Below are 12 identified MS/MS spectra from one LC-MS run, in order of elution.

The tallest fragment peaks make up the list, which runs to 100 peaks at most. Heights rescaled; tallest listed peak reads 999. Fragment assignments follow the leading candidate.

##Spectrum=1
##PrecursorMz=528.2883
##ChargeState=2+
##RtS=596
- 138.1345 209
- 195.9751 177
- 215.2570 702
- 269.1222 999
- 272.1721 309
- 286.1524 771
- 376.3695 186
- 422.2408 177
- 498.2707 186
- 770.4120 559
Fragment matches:
269.1222 → b2-NH3
272.1721 → y2
286.1524 → b2
770.4120 → y7
Top hit: ERPSGTRPR
Confidence: 90%

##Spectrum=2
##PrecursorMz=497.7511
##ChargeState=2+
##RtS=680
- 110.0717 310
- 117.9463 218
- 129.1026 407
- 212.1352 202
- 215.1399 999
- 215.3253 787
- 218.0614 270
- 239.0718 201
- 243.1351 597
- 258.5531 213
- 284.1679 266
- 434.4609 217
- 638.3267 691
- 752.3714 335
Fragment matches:
110.0717 → imm H
129.1026 → y1-H2O
215.1399 → a2
243.1351 → b2
284.1679 → y2
638.3267 → y5
752.3714 → y6
Top hit: LENPEQHK
Confidence: 90%

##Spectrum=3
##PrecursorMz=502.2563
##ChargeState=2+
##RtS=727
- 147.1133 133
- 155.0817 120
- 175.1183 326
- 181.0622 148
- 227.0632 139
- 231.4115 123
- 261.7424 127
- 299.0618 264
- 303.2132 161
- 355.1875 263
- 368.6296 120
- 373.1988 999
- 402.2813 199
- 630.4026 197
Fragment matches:
147.1133 → y1
227.0632 → b2-H2O
303.2132 → y2
402.2813 → y3
630.4026 → y5
Top hit: EDEEVVRK
Confidence: 99%

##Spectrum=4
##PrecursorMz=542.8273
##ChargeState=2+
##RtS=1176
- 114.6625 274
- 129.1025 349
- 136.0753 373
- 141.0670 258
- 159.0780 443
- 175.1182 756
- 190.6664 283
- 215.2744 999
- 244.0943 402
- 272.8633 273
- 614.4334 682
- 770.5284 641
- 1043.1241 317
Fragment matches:
159.0780 → a2
175.1182 → y1
244.0943 → b3
614.4334 → y5
770.5284 → y7
Top hit: GEGAGVVVLKR
Confidence: 90%

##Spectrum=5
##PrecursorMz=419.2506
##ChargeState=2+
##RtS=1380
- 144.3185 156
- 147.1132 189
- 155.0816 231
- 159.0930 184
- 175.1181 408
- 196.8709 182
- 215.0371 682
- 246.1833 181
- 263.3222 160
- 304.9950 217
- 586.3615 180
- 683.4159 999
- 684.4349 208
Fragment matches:
155.0816 → b2
175.1181 → y1
586.3615 → y5
683.4159 → y6
Top hit: GPPLINAR
Confidence: 90%

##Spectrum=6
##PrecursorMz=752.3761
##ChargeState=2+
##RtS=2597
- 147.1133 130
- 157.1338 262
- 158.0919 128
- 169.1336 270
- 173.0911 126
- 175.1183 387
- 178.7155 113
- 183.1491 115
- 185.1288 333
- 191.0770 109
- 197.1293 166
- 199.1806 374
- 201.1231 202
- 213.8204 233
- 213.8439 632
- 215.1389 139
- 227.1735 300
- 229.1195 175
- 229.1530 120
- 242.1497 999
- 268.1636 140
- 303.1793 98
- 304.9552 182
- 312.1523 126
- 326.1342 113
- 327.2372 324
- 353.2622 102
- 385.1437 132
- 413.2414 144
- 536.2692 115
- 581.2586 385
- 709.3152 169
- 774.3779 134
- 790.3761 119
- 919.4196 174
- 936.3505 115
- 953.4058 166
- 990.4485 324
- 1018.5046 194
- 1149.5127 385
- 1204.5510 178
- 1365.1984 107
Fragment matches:
157.1338 → a2
185.1288 → b2
242.1497 → b3
268.1636 → int GLP
312.1523 → int PVD
385.1437 → y4
581.2586 → y6
709.3152 → y8
953.4058 → y10
1149.5127 → y12
Top hit: LAGLPVDEGAPVGHGD
Confidence: 90%

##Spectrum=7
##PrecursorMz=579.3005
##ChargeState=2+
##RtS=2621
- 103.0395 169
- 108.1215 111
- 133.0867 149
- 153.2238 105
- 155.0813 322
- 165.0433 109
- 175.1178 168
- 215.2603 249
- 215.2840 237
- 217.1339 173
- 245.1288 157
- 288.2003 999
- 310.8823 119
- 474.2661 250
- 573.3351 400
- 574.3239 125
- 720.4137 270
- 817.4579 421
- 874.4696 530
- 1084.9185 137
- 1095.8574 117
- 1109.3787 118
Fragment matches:
155.0813 → int PG
175.1178 → y1
217.1339 → int PF-CO
245.1288 → int PF
288.2003 → y2
474.2661 → y4
573.3351 → y5
720.4137 → y6
817.4579 → y7
874.4696 → y8
Top hit: ADPGPFVADLR
Confidence: 99%

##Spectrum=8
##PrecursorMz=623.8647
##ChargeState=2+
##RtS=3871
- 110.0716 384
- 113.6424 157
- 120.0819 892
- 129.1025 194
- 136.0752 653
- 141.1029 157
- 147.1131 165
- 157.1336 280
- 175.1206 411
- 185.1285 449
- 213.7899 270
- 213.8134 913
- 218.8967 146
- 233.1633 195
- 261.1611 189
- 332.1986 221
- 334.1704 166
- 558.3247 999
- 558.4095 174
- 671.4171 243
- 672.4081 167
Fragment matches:
120.0819 → imm F
129.1025 → y1-H2O
147.1131 → y1
157.1336 → a2
185.1285 → b2
233.1633 → int FL-CO
261.1611 → int FL
332.1986 → b3
558.3247 → y6
671.4171 → y7
Top hit: IAFLMLPGVGTK
Confidence: 90%

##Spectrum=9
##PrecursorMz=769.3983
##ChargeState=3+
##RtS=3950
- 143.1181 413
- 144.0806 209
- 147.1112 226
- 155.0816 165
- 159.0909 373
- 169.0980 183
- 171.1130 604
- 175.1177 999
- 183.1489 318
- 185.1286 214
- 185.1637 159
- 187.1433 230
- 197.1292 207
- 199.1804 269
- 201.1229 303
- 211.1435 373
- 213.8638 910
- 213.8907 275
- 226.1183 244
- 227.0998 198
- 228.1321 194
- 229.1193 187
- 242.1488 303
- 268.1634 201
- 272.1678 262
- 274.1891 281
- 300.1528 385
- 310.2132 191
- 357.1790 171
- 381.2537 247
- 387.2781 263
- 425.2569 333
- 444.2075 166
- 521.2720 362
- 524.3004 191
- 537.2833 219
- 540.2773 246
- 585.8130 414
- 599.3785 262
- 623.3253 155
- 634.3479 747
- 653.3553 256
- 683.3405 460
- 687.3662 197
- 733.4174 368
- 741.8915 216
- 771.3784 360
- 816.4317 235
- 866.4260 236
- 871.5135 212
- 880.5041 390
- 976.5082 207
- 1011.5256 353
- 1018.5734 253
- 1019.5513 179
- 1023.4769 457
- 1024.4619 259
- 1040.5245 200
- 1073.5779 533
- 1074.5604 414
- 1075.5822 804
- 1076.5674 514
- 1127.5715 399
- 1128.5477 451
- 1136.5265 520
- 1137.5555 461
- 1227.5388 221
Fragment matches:
159.0909 → imm W
175.1177 → y1
444.2075 → b5
521.2720 → y5
537.2833 → y10++
585.8130 → y11++
634.3479 → y6
733.4174 → y7
866.4260 → y16-H2O++
976.5082 → y9
1023.4769 → b10
1073.5779 → y10
Top hit: GDVATIEHAELPPGWVLTTSGR
Confidence: 90%

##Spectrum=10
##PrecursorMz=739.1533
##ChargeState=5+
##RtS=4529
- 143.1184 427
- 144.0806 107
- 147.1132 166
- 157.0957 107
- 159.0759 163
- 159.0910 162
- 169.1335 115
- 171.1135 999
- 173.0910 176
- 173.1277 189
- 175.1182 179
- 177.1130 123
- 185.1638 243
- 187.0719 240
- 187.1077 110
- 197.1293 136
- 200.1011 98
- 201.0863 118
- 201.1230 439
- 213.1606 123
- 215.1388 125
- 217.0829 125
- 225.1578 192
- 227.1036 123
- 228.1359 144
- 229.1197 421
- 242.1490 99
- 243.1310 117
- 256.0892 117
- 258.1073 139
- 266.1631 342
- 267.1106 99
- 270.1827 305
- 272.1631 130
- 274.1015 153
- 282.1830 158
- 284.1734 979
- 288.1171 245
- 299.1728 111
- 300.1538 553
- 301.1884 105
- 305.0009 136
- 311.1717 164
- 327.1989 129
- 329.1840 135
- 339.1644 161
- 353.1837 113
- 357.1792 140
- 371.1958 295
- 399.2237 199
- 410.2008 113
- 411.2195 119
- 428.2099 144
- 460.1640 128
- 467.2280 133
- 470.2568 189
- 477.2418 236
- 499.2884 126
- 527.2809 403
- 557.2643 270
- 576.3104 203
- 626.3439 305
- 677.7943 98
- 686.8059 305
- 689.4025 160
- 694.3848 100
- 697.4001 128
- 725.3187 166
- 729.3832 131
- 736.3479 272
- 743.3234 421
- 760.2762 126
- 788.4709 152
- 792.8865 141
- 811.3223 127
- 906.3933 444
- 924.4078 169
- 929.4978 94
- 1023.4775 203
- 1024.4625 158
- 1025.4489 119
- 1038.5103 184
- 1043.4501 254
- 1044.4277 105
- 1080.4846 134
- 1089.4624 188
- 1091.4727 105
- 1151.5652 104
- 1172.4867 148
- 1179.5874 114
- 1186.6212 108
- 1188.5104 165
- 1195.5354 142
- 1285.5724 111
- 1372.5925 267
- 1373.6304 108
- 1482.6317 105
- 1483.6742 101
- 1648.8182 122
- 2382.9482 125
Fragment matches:
143.1184 → a2
147.1132 → y1
159.0910 → imm W
171.1135 → b2
200.1011 → y3++
258.1073 → int EAG
270.1827 → b3
274.1015 → int GDT
284.1734 → y2
288.1171 → int TGE
299.1728 → int VAQ
300.1538 → int AVE
399.2237 → b4
470.2568 → b5
499.2884 → a6
527.2809 → b6
557.2643 → y5
626.3439 → b7
677.7943 → y12-H2O++
686.8059 → y12++
697.4001 → b8
725.3187 → y7-H2O
736.3479 → y13++
743.3234 → y7
792.8865 → y14++
906.3933 → y8
1025.4489 → y9-H2O
1043.4501 → y9
1151.5652 → b22-H2O++
1172.4867 → y10
1285.5724 → y11
1372.5925 → y12
1648.8182 → b15
Top hit: VAVEAGVAQC(+57.02)WHQLVGDTGEIVSIEHYGESADHK
Confidence: 99%

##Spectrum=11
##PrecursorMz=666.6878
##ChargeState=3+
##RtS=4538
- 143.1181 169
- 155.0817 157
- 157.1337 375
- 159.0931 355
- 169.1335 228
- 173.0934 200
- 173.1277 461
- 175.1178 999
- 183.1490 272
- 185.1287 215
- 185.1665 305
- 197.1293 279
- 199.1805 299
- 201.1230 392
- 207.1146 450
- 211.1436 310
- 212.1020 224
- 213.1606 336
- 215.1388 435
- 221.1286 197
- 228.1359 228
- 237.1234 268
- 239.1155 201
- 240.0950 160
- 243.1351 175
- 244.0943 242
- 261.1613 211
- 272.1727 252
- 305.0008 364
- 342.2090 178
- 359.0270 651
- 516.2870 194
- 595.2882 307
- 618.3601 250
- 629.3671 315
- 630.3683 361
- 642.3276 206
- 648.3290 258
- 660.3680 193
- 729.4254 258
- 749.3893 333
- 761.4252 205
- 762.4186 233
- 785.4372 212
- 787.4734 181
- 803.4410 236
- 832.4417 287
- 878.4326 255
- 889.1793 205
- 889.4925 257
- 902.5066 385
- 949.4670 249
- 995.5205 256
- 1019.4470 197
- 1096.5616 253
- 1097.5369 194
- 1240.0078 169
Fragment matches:
175.1178 → y1
516.2870 → b9-H2O++
618.3601 → y6
749.3893 → y7
785.4372 → b7-H2O
803.4410 → b7
878.4326 → y8
902.5066 → b8
949.4670 → y9
1096.5616 → y10
Top hit: LRPYATTVFAEMSALATR
Confidence: 90%

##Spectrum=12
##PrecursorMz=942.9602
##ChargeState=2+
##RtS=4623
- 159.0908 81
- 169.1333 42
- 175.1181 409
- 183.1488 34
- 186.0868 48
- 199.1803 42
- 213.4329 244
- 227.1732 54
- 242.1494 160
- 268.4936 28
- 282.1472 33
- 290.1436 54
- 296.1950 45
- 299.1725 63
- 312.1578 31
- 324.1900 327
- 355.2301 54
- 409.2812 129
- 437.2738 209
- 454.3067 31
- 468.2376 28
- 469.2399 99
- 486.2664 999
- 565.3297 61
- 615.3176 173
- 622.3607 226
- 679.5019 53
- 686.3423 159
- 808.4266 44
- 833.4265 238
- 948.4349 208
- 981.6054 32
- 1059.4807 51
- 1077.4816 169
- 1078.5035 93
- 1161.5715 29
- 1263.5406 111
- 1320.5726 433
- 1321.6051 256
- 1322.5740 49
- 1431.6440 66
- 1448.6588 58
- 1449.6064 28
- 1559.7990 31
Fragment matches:
159.0908 → imm W
175.1181 → y1
186.0868 → int QG
199.1803 → int LL-CO
227.1732 → int LL
242.1494 → int LQ
290.1436 → y2
296.1950 → a3
299.1725 → int LQG
324.1900 → b3
355.2301 → int LLQ
409.2812 → a4
437.2738 → b4
469.2399 → y4-NH3
486.2664 → y4
565.3297 → b5
615.3176 → y5
622.3607 → b6
686.3423 → y6
808.4266 → b7
833.4265 → y7
948.4349 → y8
1059.4807 → y9-H2O
1077.4816 → y9
1263.5406 → y10
1320.5726 → y11
1448.6588 → y12
Top hit: (-17.03)-QVLLQGWEDFAEPVDR
Confidence: 99%

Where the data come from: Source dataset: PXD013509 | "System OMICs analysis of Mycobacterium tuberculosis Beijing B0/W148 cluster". The sample was sourced from Mycobacterium tuberculosis. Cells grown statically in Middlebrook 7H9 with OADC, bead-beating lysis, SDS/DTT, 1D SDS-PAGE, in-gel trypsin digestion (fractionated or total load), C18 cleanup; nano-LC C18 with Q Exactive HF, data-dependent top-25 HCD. Experimental condition: material: cells; medium: Middlebrook 7H9 with OADC; extract: whole-cell lysate, in-gel trypsin digest. Digestion of the proteins employed trypsin.